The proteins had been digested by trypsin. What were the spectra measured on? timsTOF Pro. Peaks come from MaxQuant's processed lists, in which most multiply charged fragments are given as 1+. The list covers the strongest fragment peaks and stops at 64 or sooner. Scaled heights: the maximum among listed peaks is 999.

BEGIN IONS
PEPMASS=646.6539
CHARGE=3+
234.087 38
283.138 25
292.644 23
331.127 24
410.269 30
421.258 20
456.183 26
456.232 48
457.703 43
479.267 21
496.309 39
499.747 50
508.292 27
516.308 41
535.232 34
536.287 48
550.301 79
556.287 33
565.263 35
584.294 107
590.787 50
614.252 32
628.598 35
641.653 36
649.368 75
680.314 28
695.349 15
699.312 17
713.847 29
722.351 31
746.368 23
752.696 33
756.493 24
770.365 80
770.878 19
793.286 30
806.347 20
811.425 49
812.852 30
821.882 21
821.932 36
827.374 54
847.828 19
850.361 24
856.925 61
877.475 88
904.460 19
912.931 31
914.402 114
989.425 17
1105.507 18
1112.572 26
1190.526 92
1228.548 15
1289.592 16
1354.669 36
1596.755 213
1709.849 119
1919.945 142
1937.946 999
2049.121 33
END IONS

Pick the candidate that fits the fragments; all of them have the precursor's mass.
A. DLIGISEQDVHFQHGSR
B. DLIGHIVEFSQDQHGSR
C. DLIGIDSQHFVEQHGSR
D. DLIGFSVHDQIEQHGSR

B = DLIGHIVEFSQDQHGSR. b and y ions matched to peaks: 7 for A, 17 for B, 7 for C and 7 for D.

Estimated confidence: 0.99
Interpreted peaks:
mz,ion
456.23,y4
584.29,y5
292.64,y5^2
699.31,y6
827.37,y7
914.40,y8
457.70,y8^2
1190.53,y10
1289.59,y11
770.37,y13^2
1596.76,y14
1709.85,y15
536.29,b5
649.37,b6
877.48,b8
556.29,b10^2
1354.67,b12
508.29,a5
1937.95,precursor
331.13,SQD internal
421.26,LIGH internal